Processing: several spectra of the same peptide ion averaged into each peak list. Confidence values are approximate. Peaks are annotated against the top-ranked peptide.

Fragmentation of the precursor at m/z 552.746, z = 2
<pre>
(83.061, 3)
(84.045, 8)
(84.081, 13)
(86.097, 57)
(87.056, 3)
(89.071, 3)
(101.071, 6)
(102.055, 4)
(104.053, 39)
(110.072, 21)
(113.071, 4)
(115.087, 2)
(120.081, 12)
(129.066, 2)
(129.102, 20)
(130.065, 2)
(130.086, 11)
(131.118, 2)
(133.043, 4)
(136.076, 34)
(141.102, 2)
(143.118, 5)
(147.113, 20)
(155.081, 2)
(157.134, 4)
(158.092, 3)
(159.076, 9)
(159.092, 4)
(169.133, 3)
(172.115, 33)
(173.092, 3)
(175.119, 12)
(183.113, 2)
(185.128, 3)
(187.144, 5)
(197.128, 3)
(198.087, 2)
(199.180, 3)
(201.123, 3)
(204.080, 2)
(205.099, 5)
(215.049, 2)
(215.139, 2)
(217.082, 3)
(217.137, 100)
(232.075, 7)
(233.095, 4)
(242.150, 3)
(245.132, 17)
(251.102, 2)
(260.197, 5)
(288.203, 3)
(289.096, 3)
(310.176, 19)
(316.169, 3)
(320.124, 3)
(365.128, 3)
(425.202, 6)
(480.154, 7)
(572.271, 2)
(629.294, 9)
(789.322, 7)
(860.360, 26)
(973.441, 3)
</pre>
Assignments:
y1: 147.11
y2: 310.18
y3: 425.20
y4: 572.27
y5: 629.29
y6: 789.32
y7: 860.36
y8: 973.44
b2: 245.13
b3: 316.17
y1-H2O: 129.10
y1-NH3: 130.09
a2: 217.14
internal IA-CO: 157.13
internal IA: 185.13
internal AC(cam)-CO: 204.08
internal GF: 205.10
internal AC(cam): 232.08
internal AC(cam)G: 289.10
internal GFD: 320.12
internal C(cam)GF: 365.13
internal C(cam)GFD: 480.15
imm. K-NH3: 84.08
imm. L/I: 86.10
imm. M: 104.05
imm. F: 120.08
imm. C(cam): 133.04
imm. Y: 136.08
Hits:
1. MIAC(cam)GFDYK	99%
Mods: carbamidomethylation on C4; Molecular formula: C49H73N11O14S2; Matched intensity: 71%; Backbone bonds with an ion: 8 of 8; Protein: Argininosuccinate synthase (argG, P0A6E4); Protein positions: 176-184; Protein's organism: Escherichia coli

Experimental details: Biological source: Escherichia coli. Fragmentation by HCD.